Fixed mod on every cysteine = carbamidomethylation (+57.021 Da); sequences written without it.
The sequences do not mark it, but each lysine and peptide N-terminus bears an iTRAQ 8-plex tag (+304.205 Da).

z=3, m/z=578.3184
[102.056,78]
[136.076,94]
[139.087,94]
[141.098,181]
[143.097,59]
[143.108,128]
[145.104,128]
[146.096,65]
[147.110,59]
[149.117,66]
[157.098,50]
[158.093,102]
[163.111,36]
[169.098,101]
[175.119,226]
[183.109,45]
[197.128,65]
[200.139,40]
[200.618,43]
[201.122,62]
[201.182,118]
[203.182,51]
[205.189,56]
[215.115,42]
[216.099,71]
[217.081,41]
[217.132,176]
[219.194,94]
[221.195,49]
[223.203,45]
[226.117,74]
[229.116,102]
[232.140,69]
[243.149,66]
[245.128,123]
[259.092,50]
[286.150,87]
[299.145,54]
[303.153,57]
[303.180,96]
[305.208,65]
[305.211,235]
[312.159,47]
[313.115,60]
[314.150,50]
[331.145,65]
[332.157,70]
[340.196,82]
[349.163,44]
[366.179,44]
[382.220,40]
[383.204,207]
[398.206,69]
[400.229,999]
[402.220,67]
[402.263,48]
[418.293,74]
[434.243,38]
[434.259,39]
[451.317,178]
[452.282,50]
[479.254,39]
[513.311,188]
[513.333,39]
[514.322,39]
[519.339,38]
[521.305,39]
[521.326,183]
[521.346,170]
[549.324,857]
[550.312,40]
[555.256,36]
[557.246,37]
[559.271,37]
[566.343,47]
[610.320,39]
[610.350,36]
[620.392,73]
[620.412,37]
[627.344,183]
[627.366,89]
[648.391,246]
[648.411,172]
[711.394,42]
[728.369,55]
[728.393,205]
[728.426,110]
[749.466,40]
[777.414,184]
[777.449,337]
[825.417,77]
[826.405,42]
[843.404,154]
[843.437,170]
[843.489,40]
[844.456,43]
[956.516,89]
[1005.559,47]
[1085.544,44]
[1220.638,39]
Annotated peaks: imm. E (102.056), y1-NH3 (158.093), PA internal (169.098), y1 (175.119), y4^2+ (200.618), VE-CO internal (201.122), y2-NH3 (215.115), TN internal (216.099), DT internal (217.081), PAG internal (226.117), VE internal (229.116), y2 (232.140), y3-NH3 (286.150), y3 (303.180), tag ion (305.211), y4-H2O (382.220), y4-NH3 (383.204), y4 (400.229), b1 (402.263), y5 (513.311), a2 (521.346), b2 (549.324), y6-NH3 (610.320), a3 (620.412), y6 (627.366), b3 (648.411), y7 (728.393), b4 (777.449), y8-H2O (825.417), y8-NH3 (826.405), y8 (843.437), y9 (956.516), b6 (1005.559), y10 (1085.544), b8 (1220.638)
Putative peptide: PFVELDTNLPAGR [near certain, 99%]
PTMs: only the fixed ones; Monoisotopic mass: 1731.9462 Da; Mass error: -7.4 ppm; Share of listed intensity explained: 52%; Cleavages seen: 12 of 12; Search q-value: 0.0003; Measured neutral mass: 1731.933 Da; Residues whose order the peaks leave open: none

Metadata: Species: Felis catus. Experimental condition: time: 7 days post-infection. Digestion of the proteins employed trypsin. Acquired on TripleTOF 5600.